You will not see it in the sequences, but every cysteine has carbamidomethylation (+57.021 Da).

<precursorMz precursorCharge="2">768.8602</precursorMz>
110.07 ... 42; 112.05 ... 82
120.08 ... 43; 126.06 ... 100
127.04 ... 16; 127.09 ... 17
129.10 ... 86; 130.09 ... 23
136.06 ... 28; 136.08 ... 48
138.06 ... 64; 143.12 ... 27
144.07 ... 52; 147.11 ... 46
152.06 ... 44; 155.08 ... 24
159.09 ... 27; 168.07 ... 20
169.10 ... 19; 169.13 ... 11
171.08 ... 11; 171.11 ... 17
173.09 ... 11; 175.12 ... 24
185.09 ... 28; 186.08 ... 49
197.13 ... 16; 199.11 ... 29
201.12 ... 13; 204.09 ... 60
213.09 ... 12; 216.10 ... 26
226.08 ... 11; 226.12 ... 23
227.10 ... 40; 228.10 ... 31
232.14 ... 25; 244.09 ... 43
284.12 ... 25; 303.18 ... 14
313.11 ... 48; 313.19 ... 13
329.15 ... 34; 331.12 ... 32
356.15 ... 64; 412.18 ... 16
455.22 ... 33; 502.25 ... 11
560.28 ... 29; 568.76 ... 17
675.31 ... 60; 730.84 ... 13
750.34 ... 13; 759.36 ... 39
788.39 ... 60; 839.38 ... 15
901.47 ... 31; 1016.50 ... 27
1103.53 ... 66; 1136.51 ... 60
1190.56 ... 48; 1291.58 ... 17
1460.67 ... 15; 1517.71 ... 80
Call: GSTTSSDLIDQEAGR (99%)
Modified residues: none; Formula: C60H101N19O28; Calculated monoisotopic mass: 1535.7063 Da; Backbone bonds with an ion: 10 of 14; Precursor neutral mass: 1535.706 Da; Order not shown by the fragments: G1-T4, Q11-E12
Peak identities:
y1: 175.12
b3-18: 228.10
y2: 232.14
y3: 303.18
b4-18: 329.15
y5: 560.28
y6: 675.31
y7: 788.39
y8: 901.47
y9: 1016.50
y10: 1103.53
y11: 1190.56

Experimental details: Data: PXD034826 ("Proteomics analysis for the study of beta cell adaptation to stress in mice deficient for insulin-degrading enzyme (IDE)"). The biological material was derived from Mus musculus. Conditions of this sample: strain: NOD; material: pancreatic islets. Protease used: trypsin. Instrument: timsTOF. Fragment m/z values are singly charged equivalents where a charge could be assigned, and as recorded otherwise.